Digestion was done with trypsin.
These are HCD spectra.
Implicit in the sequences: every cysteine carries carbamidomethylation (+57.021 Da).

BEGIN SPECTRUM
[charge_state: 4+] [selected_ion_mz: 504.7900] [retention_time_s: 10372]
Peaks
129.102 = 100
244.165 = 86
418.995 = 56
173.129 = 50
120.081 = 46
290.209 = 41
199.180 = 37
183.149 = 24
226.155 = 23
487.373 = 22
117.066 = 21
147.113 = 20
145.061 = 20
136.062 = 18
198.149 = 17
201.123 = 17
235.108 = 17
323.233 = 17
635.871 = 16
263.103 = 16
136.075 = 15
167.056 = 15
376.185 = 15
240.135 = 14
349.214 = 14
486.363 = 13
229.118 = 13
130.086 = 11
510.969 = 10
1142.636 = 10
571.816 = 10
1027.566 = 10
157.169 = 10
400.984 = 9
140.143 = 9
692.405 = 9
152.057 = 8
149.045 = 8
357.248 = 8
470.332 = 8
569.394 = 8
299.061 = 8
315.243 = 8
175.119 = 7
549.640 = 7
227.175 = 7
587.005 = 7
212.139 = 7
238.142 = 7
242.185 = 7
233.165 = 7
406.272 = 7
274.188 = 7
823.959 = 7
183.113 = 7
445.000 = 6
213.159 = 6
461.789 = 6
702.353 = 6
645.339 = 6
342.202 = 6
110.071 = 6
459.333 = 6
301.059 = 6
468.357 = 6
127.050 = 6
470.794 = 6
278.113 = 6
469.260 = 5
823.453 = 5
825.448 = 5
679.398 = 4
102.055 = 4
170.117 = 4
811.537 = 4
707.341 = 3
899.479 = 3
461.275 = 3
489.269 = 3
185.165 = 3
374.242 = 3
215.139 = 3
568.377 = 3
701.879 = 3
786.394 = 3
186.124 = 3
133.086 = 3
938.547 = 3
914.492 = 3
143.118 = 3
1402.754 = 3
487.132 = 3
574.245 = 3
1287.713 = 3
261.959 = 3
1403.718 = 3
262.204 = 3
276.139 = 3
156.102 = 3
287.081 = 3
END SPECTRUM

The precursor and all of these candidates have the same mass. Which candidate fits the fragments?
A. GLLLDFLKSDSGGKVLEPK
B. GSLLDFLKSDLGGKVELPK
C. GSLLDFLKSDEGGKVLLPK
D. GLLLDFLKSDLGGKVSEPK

C, sequence GSLLDFLKSDEGGKVLLPK.

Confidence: 0.99
Fragment ions: {"147.113": "y1", "244.165": "y2", "357.248": "y3", "470.332": "y4", "569.394": "y5", "811.537": "y8", "406.272": "y8++", "470.794": "y9++", "1142.636": "y11", "571.816": "y11++", "635.871": "y12++", "692.405": "y13++", "510.969": "y14+++", "823.453": "y15++", "587.005": "y16+++", "145.061": "b2", "129.102": "y1-H2O", "130.086": "y1-NH3", "226.155": "y2-H2O", "461.789": "y9-H2O++", "127.050": "b2-H2O", "240.135": "b3-H2O", "117.066": "a2", "342.202": "int LLD", "376.185": "int LDF", "489.269": "int LLDF", "102.055": "imm(E)", "120.081": "imm(F)", "823.959": "y15++ isotope"}